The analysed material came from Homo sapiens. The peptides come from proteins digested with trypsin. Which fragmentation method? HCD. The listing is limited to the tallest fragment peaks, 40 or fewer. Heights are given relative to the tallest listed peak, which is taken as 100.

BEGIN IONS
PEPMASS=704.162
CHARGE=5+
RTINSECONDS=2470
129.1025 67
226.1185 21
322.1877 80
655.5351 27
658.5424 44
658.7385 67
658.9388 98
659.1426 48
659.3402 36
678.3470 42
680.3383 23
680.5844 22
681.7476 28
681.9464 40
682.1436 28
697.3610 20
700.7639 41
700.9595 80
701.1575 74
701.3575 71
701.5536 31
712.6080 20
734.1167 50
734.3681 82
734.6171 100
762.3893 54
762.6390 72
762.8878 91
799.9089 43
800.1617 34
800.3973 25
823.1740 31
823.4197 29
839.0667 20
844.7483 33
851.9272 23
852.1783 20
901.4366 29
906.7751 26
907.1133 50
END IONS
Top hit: LDNKLSKSVSSGYNFRFARYYRDAAGVEFR
Probability correct: 0.60
Precursor neutral mass: 3515.774 Da
Fragment assignments:
226.12 y3++
322.19 y2+
658.54 y28^5
658.74 y28^5 13C
658.94 y28^5 13C2
659.14 y28^5 13C3
700.76 precursor-NH3^5
700.96 precursor-NH3^5 13C
701.16 precursor-NH3^5 13C2
701.36 precursor-NH3^5 13C3
844.75 y21+++
851.93 y14-H2O++
906.78 y23+++
907.11 y23+++ 13C